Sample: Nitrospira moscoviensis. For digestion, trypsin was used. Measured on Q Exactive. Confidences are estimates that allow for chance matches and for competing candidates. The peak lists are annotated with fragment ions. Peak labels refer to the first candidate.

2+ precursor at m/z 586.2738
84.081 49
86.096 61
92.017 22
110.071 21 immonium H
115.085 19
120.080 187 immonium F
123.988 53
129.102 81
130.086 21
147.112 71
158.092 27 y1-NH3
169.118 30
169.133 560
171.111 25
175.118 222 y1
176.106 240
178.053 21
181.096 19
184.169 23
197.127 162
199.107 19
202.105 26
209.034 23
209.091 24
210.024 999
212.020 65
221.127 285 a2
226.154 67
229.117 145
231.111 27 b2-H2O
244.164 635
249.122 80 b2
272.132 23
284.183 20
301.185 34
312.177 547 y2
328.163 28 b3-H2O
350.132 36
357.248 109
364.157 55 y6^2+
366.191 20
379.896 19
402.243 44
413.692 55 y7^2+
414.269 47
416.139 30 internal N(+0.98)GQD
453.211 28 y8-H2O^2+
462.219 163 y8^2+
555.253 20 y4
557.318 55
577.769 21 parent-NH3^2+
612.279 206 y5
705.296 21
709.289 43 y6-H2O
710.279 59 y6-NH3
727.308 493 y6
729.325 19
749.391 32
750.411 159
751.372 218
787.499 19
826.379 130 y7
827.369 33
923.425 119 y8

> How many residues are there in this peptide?
It has 10 residues.

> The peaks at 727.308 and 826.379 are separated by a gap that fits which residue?
The step is 99.071; valine (V) has residue mass 99.068 and matches it.

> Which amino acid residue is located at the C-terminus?
Residue: arginine (R).

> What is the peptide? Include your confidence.
FTPVN(+0.98)GQDHR
Est. probability: 0.99